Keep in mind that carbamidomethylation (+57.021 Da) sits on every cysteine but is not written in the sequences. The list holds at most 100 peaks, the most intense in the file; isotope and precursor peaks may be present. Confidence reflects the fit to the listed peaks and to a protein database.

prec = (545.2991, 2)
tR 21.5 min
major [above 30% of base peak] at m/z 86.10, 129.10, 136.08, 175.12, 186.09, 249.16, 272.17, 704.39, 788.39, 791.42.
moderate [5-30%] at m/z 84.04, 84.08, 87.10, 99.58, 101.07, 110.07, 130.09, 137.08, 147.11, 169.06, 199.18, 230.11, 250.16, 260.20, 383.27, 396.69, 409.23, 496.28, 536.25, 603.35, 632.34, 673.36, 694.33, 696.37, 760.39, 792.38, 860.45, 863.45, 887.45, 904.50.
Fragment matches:
y1: 147.11
y2: 260.20
y6: 603.35
y7: 704.39
y8: 791.42
y9: 904.50
b2: 186.09
y1-H2O: 129.10
y1-NH3: 130.09
b2-NH3: 169.06
Q-NH3 immonium: 84.04
K-NH3 immonium: 84.08
L/I immonium: 86.10
Q immonium: 101.07
L/I immonium isotope: 87.10
Potential peptides:
1) ANLSTGSAQLK	0.99
Theoretical neutral mass: 1088.5826 Da; Precursor mass error: +1.0 ppm; Share of listed intensity explained: 48%; Backbone bonds with an ion: 6 of 10; Source protein: Uncharacterized protein (TGME49_280590, A0A125YM71); Position in protein: 1563-1573; Taxon: Toxoplasma gondii; Precursor neutral mass: 1088.584 Da; Residues whose order the peaks leave open: A1-N2, G6-Q9

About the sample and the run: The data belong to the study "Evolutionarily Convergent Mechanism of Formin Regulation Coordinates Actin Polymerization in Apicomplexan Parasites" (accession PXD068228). Sample origin: Toxoplasma gondii ME49. Recorded for this sample: strain: ME49; extract: in-gel tryptic digest. Enzyme used for proteolysis: trypsin. Mass spectrometer: Orbitrap Eclipse.